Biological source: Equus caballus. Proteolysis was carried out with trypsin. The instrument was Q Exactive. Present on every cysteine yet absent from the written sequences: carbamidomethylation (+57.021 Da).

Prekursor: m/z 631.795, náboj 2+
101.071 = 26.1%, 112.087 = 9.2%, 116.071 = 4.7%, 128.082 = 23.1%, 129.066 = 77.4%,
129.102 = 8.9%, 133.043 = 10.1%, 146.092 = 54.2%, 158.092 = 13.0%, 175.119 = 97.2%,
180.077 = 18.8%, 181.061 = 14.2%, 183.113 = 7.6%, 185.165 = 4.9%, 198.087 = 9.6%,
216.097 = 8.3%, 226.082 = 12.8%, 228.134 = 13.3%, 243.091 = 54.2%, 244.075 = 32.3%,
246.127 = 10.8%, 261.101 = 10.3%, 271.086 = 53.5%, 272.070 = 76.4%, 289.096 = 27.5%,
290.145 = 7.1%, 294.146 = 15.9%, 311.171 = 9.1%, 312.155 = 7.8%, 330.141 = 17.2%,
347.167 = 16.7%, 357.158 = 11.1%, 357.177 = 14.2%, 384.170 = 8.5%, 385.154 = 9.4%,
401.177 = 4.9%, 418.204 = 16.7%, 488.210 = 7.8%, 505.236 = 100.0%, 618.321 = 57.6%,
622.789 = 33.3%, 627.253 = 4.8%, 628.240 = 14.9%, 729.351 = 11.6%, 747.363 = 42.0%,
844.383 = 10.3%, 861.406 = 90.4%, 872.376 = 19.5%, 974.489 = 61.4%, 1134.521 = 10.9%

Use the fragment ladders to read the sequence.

The precursor, m/z 631.795 with charge state 2+, has neutral mass 1261.575 Da.

For the y series, read from the C-terminus and start from water plus a proton (19.018):
y1 175.119: +156.101 = R
y2 290.145: +115.026 = D
y3 347.167: +57.022 = G
y4 418.204: +71.037 = A
y5 505.236: +87.032 = S
y6 618.321: +113.085 = L/I
y7 747.363: +129.042 = E
y8 861.406: +114.043 = N
y9 974.489: +113.083 = L/I
y10 1134.521: +160.032 = C(+57.02)
Going from the last y ion to the whole peptide (MH+): 128.06 = Q

The match is QCINEISAGDR (calculated mass 1261.572 Da). The ladders do not distinguish L from I.

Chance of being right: 0.99
Annotation:
175.12  y_1
290.15  y_2
347.17  y_3
418.20  y_4
505.24  y_5
618.32  y_6
747.36  y_7
861.41  y_8
974.49  y_9
1134.52  y_10
289.10  b_2
158.09  y_1-NH3
330.14  y_3-NH3
401.18  y_4-NH3
488.21  y_5-NH3
729.35  y_7-H2O
844.38  y_8-NH3
271.09  b_2-H2O
272.07  b_2-NH3
384.17  b_3-H2O
385.15  b_3-NH3
627.25  b_5-H2O
628.24  b_5-NH3
101.07  a_1
261.10  a_2
622.79  prec-H2O^2
129.07  int AG
198.09  int SAG-H2O
216.10  int SAG
228.13  int IN
357.18  int INE
112.09  imm. R-NH3
133.04  imm. C(cam)